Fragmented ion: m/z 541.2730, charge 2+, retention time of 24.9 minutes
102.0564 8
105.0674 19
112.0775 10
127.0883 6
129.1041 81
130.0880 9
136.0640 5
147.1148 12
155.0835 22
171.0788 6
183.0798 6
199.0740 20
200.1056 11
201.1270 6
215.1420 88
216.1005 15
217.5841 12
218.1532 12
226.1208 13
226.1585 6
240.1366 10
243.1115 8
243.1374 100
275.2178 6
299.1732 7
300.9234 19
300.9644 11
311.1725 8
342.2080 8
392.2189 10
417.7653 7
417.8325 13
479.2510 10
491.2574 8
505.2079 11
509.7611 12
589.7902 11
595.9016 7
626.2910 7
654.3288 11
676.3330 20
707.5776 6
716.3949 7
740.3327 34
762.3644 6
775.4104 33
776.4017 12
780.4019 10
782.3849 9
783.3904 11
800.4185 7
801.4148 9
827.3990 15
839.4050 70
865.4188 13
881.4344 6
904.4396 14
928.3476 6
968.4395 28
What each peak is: y1 (147.1148), y4 (392.2189), y5 (479.2510), y6 (626.2910), y7 (740.3327), y8 (839.4050), y9 (968.4395), b2 (243.1374), b3 (342.2080), y1-H2O (129.1041), y1-NH3 (130.0880), y7-CH4SO (676.3330), y8-CH4SO (775.4104), a2 (215.1420), imm. E (102.0564)
Likeliest peptide: IEVNM[+15.9949]SSGTK
Confidence: very strong, 99%
Chemical formula: C43H76N12O18S
Error: +17.8 ppm
Cleavages seen: 7 of 9
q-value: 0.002
Protein: DUF871 domain-containing protein (RAK27_05845, A0AAW9JRN1)
Residues: 118-127
Taxon: Carnobacterium maltaromaticum
Neutral mass: 1080.531 Da

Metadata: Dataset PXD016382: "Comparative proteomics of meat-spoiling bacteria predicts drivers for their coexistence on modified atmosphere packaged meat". The proteins had been digested by trypsin. The mass spectrometer used was Q Exactive HF-X, with HCD as the fragmentation method.